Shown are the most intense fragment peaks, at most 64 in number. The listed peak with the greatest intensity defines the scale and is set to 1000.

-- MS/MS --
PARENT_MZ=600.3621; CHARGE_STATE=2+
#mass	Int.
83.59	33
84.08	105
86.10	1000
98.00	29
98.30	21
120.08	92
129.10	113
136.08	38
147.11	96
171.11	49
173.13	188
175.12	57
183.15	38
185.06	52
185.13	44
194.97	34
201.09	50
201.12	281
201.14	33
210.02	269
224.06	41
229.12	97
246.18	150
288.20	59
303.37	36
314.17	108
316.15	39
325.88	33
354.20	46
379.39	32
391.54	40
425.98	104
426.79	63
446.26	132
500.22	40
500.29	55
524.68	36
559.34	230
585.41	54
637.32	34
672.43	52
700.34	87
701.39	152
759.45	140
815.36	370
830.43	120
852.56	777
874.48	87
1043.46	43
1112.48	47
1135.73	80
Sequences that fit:
1. SLM(ox)PGLLLAIR (95%)
Modified residues: oxidation on M3; Calculated mass: 1198.7108 Da; Precursor mass error: -0.9 ppm; Backbone bonds with an ion: 5 of 10; Observed mass: 1198.710 Da; Order taken from the database: S1-L2, P4-L6, L7-A9
Peak identities: {"y1": 175.12, "y2": 288.20, "y5": 585.41, "y8": 852.56, "y8++": 426.79, "b2": 201.12, "a2": 173.13, "internal GL": 171.11, "internal LA": 185.13, "imm L/I": 86.10}

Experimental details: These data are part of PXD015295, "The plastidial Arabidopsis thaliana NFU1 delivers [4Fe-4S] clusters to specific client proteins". The analysed material came from Arabidopsis thaliana. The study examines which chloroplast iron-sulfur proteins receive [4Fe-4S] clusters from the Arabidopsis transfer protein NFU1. Sample details: material: seedlings; time: 14 days; extract: anti-GFP co-immunoprecipitate. Digest: trypsin. Mass spectrometer: Q Exactive. The peak lists were processed by MaxQuant, which moves fragments of known charge to their 1+ m/z.